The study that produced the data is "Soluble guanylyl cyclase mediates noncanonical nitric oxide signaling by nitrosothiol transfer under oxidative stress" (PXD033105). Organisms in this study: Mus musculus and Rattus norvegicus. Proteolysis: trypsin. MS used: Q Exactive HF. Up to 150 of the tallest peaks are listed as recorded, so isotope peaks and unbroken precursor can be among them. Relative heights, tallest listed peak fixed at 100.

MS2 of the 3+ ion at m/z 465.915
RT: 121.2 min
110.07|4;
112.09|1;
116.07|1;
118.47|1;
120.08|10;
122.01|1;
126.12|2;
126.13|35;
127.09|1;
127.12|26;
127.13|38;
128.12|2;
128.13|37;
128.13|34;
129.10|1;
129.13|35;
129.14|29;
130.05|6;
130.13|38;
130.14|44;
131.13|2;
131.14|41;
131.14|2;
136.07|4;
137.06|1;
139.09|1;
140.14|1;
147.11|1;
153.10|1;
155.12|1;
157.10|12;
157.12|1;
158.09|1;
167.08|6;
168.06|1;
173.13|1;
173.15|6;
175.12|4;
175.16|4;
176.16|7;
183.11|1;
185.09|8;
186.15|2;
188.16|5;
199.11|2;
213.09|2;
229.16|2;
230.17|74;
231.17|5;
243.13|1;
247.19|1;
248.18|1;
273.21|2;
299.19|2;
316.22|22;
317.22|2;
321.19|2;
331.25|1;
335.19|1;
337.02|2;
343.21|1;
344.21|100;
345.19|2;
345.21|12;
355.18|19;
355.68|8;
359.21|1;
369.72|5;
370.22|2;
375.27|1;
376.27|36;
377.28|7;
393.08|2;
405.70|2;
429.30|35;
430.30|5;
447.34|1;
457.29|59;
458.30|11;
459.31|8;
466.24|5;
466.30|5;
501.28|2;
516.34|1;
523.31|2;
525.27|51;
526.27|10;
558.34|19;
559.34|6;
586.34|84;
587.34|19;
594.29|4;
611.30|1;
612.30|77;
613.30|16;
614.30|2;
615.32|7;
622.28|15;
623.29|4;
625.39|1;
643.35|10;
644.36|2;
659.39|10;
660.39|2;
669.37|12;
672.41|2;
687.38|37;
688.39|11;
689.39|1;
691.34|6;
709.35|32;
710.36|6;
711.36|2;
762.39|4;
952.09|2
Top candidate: [TMT6plex]-NLETPSC[Methylthio]K[TMT6plex]
Reliability: 99%
Modified residues: a TMT 6/10/11-plex tag on the N-terminus, methylthio (MMTS) blocking on C7 and a TMT 6/10/11-plex tag on K8
Elemental formula: C53[13C]8H104N12[15N]2O18S2
Calculated monoisotopic mass: 1394.7304 Da
Bond coverage: 7 of 7
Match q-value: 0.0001
Order not shown by the fragments: none
Explained peaks:
376.27 y1+
525.27 y2+
612.30 y3+
709.35 y4+
355.18 y4++
405.70 y5++
344.21 b1+
457.29 b2+
586.34 b3+
687.38 b4+
594.29 y3-H2O+
691.34 y4-H2O+
669.37 b4-H2O+
316.22 a1+
429.30 a2+
558.34 a3+
659.39 a4+
157.10 int(PS-CO)
167.08 int(PS-H2O)
185.09 int(PS)
199.11 int(TP)
243.13 int(LE)
230.17 tag ion
126.12 reporter ion
126.13 reporter ion
127.12 reporter ion
127.13 reporter ion
128.12 reporter ion
128.13 reporter ion
128.13 reporter ion
129.13 reporter ion
129.14 reporter ion
130.13 reporter ion
130.14 reporter ion
131.13 reporter ion
131.14 reporter ion
131.14 reporter ion
231.17 tag ion 13C
317.22 a1+ 13C
345.21 b1+ 13C
355.68 y4++ 13C
377.28 y1+ 13C
430.30 a2+ 13C
458.30 b2+ 13C
526.27 y2+ 13C
559.34 a3+ 13C
587.34 b3+ 13C
613.30 y3+ 13C
614.30 y3+ 13C2
660.39 a4+ 13C
688.39 b4+ 13C
689.39 b4+ 13C2
710.36 y4+ 13C
711.36 y4+ 13C2